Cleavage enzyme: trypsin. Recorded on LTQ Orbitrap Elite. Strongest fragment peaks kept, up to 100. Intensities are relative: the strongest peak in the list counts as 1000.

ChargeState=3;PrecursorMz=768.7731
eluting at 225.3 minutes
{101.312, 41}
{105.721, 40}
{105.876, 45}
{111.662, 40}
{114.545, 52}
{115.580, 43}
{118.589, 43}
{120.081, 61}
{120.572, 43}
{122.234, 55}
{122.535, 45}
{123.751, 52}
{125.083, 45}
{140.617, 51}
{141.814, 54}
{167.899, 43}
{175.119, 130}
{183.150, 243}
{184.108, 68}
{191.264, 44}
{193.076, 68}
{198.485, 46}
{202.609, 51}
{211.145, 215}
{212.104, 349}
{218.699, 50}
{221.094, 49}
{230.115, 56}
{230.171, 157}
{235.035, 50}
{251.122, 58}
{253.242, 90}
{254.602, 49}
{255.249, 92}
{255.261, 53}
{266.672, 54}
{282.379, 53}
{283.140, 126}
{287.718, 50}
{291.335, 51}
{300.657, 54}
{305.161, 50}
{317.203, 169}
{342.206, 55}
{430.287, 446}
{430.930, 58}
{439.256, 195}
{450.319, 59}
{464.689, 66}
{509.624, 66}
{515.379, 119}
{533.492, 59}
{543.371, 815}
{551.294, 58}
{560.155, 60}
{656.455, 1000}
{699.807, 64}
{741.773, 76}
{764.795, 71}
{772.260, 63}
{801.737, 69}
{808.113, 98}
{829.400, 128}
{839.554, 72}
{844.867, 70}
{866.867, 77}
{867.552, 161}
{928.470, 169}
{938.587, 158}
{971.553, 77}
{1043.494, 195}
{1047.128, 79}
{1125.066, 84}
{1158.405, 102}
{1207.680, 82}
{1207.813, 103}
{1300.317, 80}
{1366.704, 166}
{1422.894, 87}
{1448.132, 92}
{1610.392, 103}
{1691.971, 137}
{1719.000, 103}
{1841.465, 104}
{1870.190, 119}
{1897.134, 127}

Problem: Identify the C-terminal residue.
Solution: R = arginine.

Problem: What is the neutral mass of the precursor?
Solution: Applying (m/z − 1.00728) × 3 yields 2303.297 Da.

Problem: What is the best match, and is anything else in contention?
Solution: (tmt)-SIIIPNAPLLDVMFTQFR
Conf.: 99%

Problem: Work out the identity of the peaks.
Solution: 120.081 imm. F, 175.119 y1, 183.150 int. IP-CO, 184.108 int. PN-CO, 211.145 int. IP, 212.104 int. PN, 230.115 int. TQ, 230.171 cleaved tag, 283.140 int. PNA, 305.161 y2-NH3, 317.203 b1, 342.206 int. LLD, 430.287 b2, 439.256 int. PLLD, 515.379 a3, 543.371 b3, 551.294 y4, 656.455 b4, 829.400 y6, 839.554 a6, 867.552 b6, 928.470 y7, 938.587 b7, 1043.494 y8

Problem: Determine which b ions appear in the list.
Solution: b1, b2, b3, b4, b6 and b7.

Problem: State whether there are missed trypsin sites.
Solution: No, none.

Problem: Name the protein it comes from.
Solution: Uncharacterized protein (MGAL_10B001073, A0A8B6H6F6), residues 552 to 569; it is shared, with other genes numbering 1.

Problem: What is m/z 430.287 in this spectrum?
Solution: The signal at m/z 430.287 is annotated b2: the first 2 residues (SI), charge 1+.